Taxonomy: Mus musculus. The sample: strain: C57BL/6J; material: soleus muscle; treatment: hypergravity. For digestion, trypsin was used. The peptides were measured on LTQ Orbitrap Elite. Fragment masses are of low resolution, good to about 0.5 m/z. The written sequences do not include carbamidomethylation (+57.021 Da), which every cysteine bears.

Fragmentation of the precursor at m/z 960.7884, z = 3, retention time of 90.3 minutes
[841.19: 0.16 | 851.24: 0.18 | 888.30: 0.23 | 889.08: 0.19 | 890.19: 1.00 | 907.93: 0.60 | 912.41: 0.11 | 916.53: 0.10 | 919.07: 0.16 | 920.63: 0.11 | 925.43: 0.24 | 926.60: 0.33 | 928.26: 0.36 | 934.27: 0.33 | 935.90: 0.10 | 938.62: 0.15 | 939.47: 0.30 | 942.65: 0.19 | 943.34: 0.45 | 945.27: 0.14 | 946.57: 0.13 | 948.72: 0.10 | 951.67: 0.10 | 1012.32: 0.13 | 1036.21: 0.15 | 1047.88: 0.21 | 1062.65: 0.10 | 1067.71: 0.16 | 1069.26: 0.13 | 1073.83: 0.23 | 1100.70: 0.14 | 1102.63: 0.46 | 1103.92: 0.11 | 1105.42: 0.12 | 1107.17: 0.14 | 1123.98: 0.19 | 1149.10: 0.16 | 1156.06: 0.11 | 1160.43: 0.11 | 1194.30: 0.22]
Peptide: SVTSPISDFPAPPPYSAVS(+79.97)PPPEAFSR
ID confidence: 55%
Precursor neutral mass: 2879.343 Da
Annotation: y16++ = 890.19, b18++ = 907.93, b11 = 1102.63, parent-H3PO4+++ = 928.26, y19++ = 1047.88, y9 = 1067.71, y20++ = 1105.42, b9-H2O or y17-H2O++ = 916.53